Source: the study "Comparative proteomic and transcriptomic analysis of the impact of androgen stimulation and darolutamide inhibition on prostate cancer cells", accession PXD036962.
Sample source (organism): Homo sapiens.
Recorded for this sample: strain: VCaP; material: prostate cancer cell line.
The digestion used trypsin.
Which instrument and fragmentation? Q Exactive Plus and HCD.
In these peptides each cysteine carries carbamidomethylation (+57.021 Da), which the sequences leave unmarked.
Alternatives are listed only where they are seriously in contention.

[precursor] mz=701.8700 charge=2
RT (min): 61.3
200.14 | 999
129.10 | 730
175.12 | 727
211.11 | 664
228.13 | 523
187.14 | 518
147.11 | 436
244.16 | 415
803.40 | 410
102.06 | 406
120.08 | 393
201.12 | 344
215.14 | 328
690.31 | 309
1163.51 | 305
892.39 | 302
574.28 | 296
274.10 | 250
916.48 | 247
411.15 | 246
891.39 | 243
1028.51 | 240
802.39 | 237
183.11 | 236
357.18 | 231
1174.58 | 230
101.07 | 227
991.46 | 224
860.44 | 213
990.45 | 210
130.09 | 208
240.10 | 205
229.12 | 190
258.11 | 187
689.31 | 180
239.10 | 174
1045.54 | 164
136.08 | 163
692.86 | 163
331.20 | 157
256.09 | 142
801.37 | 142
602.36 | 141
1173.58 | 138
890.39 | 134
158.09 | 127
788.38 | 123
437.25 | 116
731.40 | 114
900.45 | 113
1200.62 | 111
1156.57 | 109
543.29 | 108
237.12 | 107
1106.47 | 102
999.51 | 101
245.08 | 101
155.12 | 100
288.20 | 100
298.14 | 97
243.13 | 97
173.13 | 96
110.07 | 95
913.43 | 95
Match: [Formyl]-SSALREEVQSLR
Estimated probability: 80%
Interpreted peaks:
175.12 y1 +R
288.20 y2 +L
602.36 y5 +VQS
731.40 y6 +E
860.44 y7 +E
274.10 b3 +[Formyl]-SSA
543.29 b5 +LR
801.37 b7 +EE
900.45 b8 +V
1028.51 b9 +Q
158.09 y1-17
999.51 y8-17
256.09 b3-18
692.86 precursor-18^2+
101.07 Q immonium
102.06 E immonium